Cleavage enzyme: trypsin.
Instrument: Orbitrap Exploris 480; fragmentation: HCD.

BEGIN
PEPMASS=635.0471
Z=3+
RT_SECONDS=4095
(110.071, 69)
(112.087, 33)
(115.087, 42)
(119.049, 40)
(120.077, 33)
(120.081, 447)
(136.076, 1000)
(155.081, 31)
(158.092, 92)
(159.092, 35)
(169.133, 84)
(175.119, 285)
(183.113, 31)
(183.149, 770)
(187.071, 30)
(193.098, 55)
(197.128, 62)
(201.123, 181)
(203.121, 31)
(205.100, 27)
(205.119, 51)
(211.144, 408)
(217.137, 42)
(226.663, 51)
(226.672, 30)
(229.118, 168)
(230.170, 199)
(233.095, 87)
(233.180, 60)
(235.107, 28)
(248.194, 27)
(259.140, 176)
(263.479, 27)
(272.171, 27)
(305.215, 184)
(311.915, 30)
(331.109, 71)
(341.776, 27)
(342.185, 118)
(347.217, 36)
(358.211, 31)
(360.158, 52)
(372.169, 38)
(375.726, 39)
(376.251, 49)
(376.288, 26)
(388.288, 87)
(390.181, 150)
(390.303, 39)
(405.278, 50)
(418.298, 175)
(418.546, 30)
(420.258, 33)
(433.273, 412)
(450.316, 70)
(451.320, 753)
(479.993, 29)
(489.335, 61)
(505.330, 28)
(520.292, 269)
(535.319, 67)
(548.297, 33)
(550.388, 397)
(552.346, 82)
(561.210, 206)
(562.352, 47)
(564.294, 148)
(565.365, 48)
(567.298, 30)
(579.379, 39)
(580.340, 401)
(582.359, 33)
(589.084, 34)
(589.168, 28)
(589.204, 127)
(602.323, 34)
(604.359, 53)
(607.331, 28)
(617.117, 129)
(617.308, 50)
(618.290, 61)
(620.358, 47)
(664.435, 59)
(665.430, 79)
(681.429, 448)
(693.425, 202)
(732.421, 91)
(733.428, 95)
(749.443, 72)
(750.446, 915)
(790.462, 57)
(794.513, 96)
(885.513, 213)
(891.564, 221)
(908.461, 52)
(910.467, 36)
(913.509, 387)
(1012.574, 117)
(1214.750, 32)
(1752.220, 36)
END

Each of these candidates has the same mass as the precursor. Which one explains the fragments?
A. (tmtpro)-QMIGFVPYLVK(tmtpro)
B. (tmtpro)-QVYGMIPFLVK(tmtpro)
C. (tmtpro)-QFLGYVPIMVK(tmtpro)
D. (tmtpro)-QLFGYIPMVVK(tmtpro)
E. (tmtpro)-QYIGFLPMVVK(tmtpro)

C, i.e. (tmtpro)-QFLGYVPIMVK(tmtpro). Matched b and y ions: 3 for A, 3 for B, 11 for C, 6 for D and 4 for E.

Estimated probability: 0.99
Peak assignments: immonium F at 120.081, immonium Y at 136.076, internal VP-CO at 169.133, internal PI-CO at 183.149, internal VP at 197.128, internal PI at 211.144, whole tag at 305.215, internal PIM at 342.185, a1 at 405.278, b1 at 433.273, y1 at 451.320, y2 at 550.388, a2 at 552.346, b2 at 580.340, a3 at 665.430, y3 at 681.429, b3 at 693.425, b4 at 750.446, y4 at 794.513, a5 at 885.513, y5 at 891.564, b5 at 913.509, b6 at 1012.574